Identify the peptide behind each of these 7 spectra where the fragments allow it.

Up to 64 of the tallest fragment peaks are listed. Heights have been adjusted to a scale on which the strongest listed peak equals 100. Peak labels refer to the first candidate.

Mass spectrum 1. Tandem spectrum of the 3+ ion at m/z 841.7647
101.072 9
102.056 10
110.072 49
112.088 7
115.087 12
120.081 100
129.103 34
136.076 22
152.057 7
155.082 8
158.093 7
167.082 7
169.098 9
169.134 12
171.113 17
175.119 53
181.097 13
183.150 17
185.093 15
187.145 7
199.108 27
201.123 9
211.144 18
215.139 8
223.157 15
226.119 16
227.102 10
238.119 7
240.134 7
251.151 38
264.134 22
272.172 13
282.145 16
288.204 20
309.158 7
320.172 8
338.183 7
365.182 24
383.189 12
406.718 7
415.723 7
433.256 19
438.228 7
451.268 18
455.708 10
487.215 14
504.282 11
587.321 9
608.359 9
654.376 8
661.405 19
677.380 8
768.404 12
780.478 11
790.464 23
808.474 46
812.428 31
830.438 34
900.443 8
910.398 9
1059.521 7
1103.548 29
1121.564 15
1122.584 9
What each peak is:
101.07  immonium Q
102.06  immonium E
110.07  immonium H
112.09  immonium R-17
120.08  immonium F
158.09  y1-17
171.11  internal IG
175.12  y1
181.10  internal PT-18
183.15  internal LP-28
199.11  internal PT
201.12  internal LS
211.14  internal LP
223.16  a2
226.12  internal PQ
251.15  b2
288.20  y2
320.17  b3-18
338.18  b3
406.72  y7-18^2+
415.72  y7^2+
433.26  b4-18
451.27  b4
504.28  y4
587.32  y5-18
661.41  b6
780.48  a7
790.46  b7-18
808.47  b7
812.43  y7-18
830.44  y7
1103.55  y10-18
1121.56  y10
Sequence: HLSLPLFPTTT[Phospho]IGSFPQTSEIR as its M+1 isotope
P(correct): 30%
Lower-ranked matches: HLSLPLFPTT[Phospho]TIGSFPQTSEIR as its M+1 isotope (prob. 25%); HLSLPLFPT[Phospho]TTIGSFPQTSEIR as its M+1 isotope (prob. 15%); HLSLPLFPTTTIGSFPQT[Phospho]SEIR as its M+1 isotope (prob. 10%); other (prob. 20%)

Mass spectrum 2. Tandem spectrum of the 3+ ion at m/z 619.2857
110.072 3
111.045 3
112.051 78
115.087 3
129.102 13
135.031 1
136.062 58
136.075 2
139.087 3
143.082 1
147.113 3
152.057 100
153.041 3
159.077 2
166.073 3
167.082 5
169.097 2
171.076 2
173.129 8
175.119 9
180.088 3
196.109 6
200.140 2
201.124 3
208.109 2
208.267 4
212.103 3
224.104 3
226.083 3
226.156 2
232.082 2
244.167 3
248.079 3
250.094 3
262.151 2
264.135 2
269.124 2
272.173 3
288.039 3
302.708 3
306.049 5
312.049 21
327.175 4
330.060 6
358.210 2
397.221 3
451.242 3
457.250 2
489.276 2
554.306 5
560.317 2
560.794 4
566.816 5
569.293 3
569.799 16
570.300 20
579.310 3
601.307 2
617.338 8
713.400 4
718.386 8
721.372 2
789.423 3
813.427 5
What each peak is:
175.12  y1
200.14  b2
262.15  y2
358.21  b4
489.28  y4
560.32  y5
617.34  y6
718.39  y7
789.42  y8
Sequence: KASAPS[Phospho]SNGDAATGANISR as its M+1 isotope
P(correct): 40%
Lower-ranked matches: KASAPSS[Phospho]NGDAATGANISR as its M+1 isotope (prob. 35%); KAS[Phospho]APSSNGDAATGANISR as its M+1 isotope (prob. 15%)

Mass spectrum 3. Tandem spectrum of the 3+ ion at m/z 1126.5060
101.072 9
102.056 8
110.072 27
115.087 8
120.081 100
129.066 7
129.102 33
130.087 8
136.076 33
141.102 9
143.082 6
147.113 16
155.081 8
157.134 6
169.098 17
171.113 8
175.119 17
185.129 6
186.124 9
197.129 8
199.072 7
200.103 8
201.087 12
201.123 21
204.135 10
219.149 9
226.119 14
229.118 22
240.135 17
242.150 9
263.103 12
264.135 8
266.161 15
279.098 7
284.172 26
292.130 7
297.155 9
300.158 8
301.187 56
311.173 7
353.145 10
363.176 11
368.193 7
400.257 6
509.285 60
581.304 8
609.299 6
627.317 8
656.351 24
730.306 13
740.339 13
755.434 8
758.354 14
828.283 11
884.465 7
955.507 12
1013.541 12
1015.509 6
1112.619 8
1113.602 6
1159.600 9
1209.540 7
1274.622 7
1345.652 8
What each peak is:
101.07  immonium Q
102.06  immonium E
110.07  immonium H
115.09  internal AA-28
120.08  immonium F
129.10  y1-18
130.09  y1-17
136.08  immonium Y
143.08  internal AA
147.11  y1
155.08  internal PG
171.11  b2
201.09  internal EA
201.12  internal EV-28
226.12  internal PQ
229.12  internal EV
263.10  internal DF
266.16  y2-18
279.10  internal YD
284.17  y2
300.16  internal VEA
363.18  internal PQH
509.29  y4
609.30  b8-18
627.32  b8
656.35  y5
740.34  b9-18
755.43  y6
758.35  b9
884.47  y7
955.51  y8
1159.60  y10
1209.54  b14-98
1274.62  y11
1345.65  y12
Sequence: LGLGGGGDMPGS[Phospho]EVYDFVEAADGFAEVFPQHK as its M+1 isotope
P(correct): 80%
Lower-ranked matches: LGLGGGGDMPGSEVY[Phospho]DFVEAADGFAEVFPQHK as its M+1 isotope (prob. 10%)

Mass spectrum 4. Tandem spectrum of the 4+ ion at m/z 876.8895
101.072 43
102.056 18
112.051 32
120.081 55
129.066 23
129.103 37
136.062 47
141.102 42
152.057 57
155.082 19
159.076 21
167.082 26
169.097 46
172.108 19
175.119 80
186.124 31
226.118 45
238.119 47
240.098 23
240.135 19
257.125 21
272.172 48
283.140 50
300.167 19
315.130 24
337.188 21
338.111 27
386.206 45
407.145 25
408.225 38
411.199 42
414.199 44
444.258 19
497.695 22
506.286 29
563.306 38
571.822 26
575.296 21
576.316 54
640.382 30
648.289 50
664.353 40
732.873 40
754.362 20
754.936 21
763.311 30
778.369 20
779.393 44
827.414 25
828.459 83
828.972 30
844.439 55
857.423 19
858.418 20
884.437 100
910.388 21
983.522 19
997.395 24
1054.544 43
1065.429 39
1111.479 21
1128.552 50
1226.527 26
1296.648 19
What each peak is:
101.07  immonium Q
120.08  immonium F
175.12  y1
240.14  b3-98
337.19  b4-98
338.11  b3
408.23  b5-98
576.32  b7-98
648.29  y5
763.31  y6
910.39  y7
Sequence: VAS[Phospho]PAPAPGQQQQQQQHQQQFNSFDNNMNR as its M+1 isotope
P(correct): 80%
Lower-ranked matches: other (prob. 20%)

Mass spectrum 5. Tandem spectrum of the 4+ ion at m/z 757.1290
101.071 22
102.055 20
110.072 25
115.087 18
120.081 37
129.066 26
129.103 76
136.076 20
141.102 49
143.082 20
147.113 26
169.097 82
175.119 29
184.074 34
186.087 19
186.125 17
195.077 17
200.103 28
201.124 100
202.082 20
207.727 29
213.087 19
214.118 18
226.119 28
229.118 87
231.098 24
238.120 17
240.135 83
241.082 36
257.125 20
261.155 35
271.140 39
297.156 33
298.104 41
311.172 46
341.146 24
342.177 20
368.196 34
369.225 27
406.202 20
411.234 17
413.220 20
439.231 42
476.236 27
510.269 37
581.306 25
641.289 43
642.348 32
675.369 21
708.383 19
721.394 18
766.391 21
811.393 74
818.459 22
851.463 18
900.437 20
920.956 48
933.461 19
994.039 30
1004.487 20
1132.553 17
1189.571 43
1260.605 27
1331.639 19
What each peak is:
102.06  immonium E
129.10  y1-18
147.11  y1
184.07  internal GSG-18
186.09  internal GGA
200.10  internal GAA
201.12  a2
202.08  internal GSG
214.12  internal AAA
229.12  b2
240.14  internal AAP
257.13  internal GGAA
271.14  internal NVG
311.17  internal AAAP
368.20  internal PAAAG
439.23  internal PAAAGA
476.24  y4
642.35  b6
675.37  y6
900.44  b10
920.96  y21^2+
933.46  y8
1004.49  y9
1132.55  y11
1189.57  y12
1260.61  y13
1331.64  y14
Sequence: DLLSNVGSGGAAAAPAAAGAAAAGGAAEEAKAEEK as its M+1 isotope
P(correct): 90%

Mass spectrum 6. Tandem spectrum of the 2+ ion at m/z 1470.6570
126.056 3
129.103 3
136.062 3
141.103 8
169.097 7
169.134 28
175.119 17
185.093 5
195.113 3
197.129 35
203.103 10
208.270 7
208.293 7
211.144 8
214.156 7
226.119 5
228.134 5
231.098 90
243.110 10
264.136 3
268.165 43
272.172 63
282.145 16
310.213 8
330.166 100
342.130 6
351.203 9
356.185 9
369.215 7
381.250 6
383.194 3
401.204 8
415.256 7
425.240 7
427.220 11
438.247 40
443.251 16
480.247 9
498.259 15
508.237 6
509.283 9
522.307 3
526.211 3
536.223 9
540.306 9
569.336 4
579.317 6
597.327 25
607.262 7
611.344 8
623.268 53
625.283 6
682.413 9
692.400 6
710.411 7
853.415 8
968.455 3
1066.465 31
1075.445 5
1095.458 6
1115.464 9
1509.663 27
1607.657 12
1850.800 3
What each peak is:
141.10  internal AP-28
169.10  internal AP
169.13  internal PV-28
175.12  y1
185.09  internal PS
195.11  internal PP
197.13  internal PV
203.10  a2
211.14  internal LP
231.10  b2
264.14  internal PPS-18
268.17  internal PVA
272.17  y2
282.15  internal PPS
310.21  internal VLP
330.17  b3
342.13  internal PED
381.25  internal LPVA
415.26  a4
425.24  b4-18
438.25  y4-98
443.25  b4
509.28  y5-98
536.22  y4
540.31  b5
607.26  y5
623.27  internal PPSPED
682.41  a7
692.40  b7-18
710.41  b7
853.42  y8-98
968.46  y9-98
1066.47  y19-98^2+
1115.46  y19^2+
1509.66  y13-98
1607.66  y13
1850.80  y16-98
Sequence: TEVLPVAPPSPEDPEWEDQSEAPS[Phospho]PR as its M+1 isotope
P(correct): 99%

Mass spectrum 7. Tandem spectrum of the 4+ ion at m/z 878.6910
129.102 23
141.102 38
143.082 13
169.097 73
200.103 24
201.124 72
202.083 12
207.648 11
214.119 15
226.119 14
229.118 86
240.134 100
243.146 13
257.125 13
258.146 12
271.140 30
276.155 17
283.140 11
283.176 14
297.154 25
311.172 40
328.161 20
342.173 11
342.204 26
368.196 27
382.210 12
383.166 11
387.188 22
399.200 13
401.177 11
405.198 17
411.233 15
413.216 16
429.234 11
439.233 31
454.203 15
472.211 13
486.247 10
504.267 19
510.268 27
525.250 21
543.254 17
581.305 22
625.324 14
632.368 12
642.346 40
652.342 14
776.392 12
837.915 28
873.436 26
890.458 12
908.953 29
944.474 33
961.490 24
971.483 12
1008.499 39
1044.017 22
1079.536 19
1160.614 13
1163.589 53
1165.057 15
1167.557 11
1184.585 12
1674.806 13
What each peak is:
129.10  y1-18
141.10  internal AP-28
143.08  internal AA
169.10  internal AP
200.10  internal GAA
201.12  a2
202.08  internal SN
214.12  internal NV
229.12  b2
240.13  internal AAP
257.13  internal GGAA
258.15  y2-18
271.14  internal NVG
276.16  y2
311.17  internal AAAP
342.20  b3
368.20  internal PAAAG
387.19  y3-18
405.20  y3
429.23  b4
439.23  internal PAAAGA
504.27  y4
625.32  b6-17
632.37  y5
642.35  b6
837.92  y16^2+
873.44  y17^2+
890.46  y7
908.95  y18^2+
944.47  y19^2+
961.49  y8
971.48  b11
1008.50  y21^2+
1044.02  y22^2+
1079.54  y23^2+
1160.61  y10
1163.59  y25^2+
1167.56  b14-17
1184.59  b14
1674.81  y16
Sequence: DLLSNVGSGGAAAAPAAAGAAAAGGAAEEAKAEEKVEEK as its M+2 isotope
P(correct): 99%

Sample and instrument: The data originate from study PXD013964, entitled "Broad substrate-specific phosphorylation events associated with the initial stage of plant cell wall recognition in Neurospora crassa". Sample species: Neurospora crassa. Digestion was done with trypsin. Spectrometer: Q Exactive.